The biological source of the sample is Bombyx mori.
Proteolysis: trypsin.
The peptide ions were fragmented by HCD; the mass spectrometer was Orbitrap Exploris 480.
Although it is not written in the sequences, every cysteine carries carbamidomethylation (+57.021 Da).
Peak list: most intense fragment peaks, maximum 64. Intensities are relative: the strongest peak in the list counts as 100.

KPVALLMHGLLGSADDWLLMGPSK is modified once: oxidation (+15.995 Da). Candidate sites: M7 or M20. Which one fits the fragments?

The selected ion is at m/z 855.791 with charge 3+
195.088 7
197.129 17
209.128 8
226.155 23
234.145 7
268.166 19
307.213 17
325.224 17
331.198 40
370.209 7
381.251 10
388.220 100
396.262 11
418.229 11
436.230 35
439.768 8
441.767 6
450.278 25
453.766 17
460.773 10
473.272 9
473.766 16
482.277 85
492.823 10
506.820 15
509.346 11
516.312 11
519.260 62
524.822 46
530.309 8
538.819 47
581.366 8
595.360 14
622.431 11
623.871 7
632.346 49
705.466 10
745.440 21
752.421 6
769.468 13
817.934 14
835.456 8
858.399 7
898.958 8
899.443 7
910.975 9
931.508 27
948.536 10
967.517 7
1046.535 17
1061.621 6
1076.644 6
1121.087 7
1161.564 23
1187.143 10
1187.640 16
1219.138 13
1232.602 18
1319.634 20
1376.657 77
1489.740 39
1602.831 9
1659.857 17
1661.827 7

When tested against b9++ at 482.277, y5+ at 519.260 and y13+ at 1376.657, the placement at M7 holds and the placement at M20 does not. The site is M7: KPVALLM(+15.99)HGLLGSADDWLLMGPSK.

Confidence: near certain, 99%
Annotation:
- y4+, 388.220
- b9++, 482.277
- y13+, 1376.657
- y5+, 519.260
- y6+, 632.346
- b10++, 538.819
- y3+, 331.198
- y14+, 1489.740
- y8+, 931.508
- y10+, 1161.564
- b2+, 226.155
- y12+, 1319.634
- int. PVA, 268.166
- y11+, 1232.602
- y9+, 1046.535
- b8++, 453.766
- b3+, 325.224
- y16+, 1659.857
- int. PV, 197.129
- b3-H2O+, 307.213
- y23-CH4SO++ iso1, 1187.640
- b9-NH3++, 473.766
- b16++, 817.934
- b11++, 595.360
- b7+, 769.468
- y23++, 1219.138
- b5+, 509.346
- b4+, 396.262
- b6+, 622.431
- int. PVAL, 381.251
- y23-CH4SO++, 1187.143
- b7-CH4SO+, 705.466
- b9-H2O++, 473.272
- y15+, 1602.831
- b17++, 910.975
- b2-NH3+, 209.128
- y17++, 898.958
- b10-NH3++, 530.309
- y4-H2O+, 370.209
- y21++, 1121.087
- y2+, 234.145
- int. HG, 195.088
- b12++, 623.871
- b18++, 967.517